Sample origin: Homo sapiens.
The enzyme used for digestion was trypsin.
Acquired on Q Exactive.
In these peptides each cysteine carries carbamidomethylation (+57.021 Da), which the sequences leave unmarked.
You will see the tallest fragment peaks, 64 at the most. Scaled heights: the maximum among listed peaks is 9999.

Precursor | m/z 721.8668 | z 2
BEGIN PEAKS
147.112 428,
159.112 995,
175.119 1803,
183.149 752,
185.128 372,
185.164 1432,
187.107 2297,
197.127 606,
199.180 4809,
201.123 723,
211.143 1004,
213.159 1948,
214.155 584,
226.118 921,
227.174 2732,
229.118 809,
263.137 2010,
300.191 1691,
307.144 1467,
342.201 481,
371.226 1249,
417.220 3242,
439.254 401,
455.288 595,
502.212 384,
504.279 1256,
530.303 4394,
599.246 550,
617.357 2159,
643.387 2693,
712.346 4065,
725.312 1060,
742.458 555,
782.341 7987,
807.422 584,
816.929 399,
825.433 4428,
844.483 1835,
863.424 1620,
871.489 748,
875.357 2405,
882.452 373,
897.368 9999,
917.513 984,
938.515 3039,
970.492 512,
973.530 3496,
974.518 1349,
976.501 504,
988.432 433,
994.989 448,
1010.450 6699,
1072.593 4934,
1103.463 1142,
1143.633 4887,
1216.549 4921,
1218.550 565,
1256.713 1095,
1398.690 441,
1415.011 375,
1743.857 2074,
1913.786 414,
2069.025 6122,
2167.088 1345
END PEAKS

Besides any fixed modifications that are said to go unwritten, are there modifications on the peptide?
The answer is no.

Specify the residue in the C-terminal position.
K, lysine.

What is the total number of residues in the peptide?
A total of 11 residues.

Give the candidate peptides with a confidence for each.
LILDIFEYECK (99%)

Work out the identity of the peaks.
147.112 -> y1; 307.144 -> y2; 599.246 -> y4; 875.357 -> y6; 988.432 -> y7; 1103.463 -> y8; 1216.549 -> y9; 227.174 -> b2; 455.288 -> b4; 844.483 -> b7; 199.180 -> a2